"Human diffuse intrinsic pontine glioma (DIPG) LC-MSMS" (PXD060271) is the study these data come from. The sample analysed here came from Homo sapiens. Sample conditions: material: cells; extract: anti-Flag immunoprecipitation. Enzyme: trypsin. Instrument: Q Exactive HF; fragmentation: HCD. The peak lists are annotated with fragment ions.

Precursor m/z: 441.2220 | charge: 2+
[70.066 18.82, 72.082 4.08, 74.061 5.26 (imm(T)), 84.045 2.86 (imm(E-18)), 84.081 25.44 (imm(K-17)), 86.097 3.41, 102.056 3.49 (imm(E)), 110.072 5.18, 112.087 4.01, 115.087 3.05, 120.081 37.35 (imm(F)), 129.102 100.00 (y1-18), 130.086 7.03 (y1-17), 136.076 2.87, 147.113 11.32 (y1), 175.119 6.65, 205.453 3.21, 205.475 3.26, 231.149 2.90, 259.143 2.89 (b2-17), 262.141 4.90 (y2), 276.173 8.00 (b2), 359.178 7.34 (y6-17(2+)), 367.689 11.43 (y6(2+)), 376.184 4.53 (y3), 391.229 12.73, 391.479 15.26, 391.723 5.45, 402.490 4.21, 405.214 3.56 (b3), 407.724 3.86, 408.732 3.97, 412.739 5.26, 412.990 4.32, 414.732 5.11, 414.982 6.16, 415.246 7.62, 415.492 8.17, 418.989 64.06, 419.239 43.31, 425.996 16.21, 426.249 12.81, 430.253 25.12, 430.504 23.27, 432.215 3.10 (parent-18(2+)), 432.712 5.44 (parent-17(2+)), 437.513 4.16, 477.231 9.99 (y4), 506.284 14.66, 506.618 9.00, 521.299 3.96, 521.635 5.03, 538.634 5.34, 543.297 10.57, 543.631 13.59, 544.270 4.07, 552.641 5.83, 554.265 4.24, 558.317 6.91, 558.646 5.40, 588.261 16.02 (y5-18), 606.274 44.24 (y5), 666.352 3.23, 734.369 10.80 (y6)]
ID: FKETNDK (99%)
PTMs: none; Theoretical neutral mass: 880.4290 Da; Precursor mass error: +0.5 ppm; Intensity explained: 44%; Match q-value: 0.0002; Protein match: Protein Red (IK, Q13123); Residues: 519-525; Protein's organism: Homo sapiens; Measured neutral mass: 880.429 Da